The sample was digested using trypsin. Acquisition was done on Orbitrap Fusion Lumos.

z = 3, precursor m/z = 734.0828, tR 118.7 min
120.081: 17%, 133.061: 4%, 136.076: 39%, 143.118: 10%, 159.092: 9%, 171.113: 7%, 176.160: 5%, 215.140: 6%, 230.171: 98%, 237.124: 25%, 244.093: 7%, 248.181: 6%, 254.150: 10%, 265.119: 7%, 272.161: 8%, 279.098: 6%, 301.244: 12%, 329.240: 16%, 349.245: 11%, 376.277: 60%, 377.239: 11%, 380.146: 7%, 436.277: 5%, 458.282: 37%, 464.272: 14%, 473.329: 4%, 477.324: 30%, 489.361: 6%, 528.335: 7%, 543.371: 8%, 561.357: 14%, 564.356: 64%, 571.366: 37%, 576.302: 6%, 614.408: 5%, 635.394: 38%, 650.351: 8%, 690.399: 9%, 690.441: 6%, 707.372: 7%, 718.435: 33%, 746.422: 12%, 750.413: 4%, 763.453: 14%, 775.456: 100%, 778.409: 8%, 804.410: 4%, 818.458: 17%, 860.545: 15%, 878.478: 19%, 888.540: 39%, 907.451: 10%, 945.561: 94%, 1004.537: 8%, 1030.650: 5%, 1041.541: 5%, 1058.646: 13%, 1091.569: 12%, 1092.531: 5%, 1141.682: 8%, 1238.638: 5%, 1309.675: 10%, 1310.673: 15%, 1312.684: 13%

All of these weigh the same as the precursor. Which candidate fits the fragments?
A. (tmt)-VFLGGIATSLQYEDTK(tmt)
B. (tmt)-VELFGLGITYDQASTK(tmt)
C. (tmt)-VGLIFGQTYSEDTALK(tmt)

(tmt)-VELFGLGITYDQASTK(tmt), choice B. How many b and y ions match? 3 for A, 15 for B and 3 for C.

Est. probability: 99%
Peak assignments:
376.277: y1 +K(tmt)
477.324: y2 +T
564.356: y3 +S
635.394: y4 +A
763.453: y5 +Q
878.478: y6 +D
1041.541: y7 +Y
329.240: b1 +(tmt)-V
458.282: b2 +E
571.366: b3 +L
718.435: b4 +F
775.456: b5 +G
888.540: b6 +L
945.561: b7 +G
1058.646: b8 +I
746.422: y5-NH3
1238.638: y9-NH3
1141.682: b9-H2O
301.244: a1
543.371: a3
690.441: a4
860.545: a6
1030.650: a8
143.118: int GL-CO
171.113: int GL
215.140: int IT
237.124: int TY-CO
244.093: int DQ
254.150: int GIT-H2O
265.119: int TY
272.161: int GIT
279.098: int YD
380.146: int TYD
120.081: immonium F
136.076: immonium Y
230.171: cleaved tag